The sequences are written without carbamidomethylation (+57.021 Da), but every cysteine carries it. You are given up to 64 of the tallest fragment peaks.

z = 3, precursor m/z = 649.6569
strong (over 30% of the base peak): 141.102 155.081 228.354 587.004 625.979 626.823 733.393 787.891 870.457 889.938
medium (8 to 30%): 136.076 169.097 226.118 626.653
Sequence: APGFGAGHGPLDHGWTLRT (confidence 90%)
PTMs: none; Elemental formula: C88H127N27O24; Precursor mass error: -3.0 ppm; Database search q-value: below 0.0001; From protein: hydroxymethylpyrimidine kinase (CCNA_03331, A0A0H3CC24); Position in protein: 249-267; Protein's organism: Caulobacter vibrioides; Neutral mass: 1945.949 Da; Order not shown by the fragments: G5-H8, G9-D12, G14-T19
Fragment matches:
* 141.10 = a2
* 155.08 = int. PG
* 169.10 = b2
* 226.12 = b3
* 625.98 = y18+++
* 626.82 = y11++
* 733.39 = y6
* 787.89 = y15++
* 870.46 = y7
* 889.94 = y17++

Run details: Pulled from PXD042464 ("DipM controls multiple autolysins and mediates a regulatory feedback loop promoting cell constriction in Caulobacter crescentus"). The sample derives from Caulobacter vibrioides. The sample: strain: NA1000 derivative; material: cells; extract: anti-FLAG co-immunoprecipitation after formaldehyde crosslinking. Proteins were subjected to digestion with trypsin. Instrument used: Q Exactive Plus. Fragmentation used: HCD.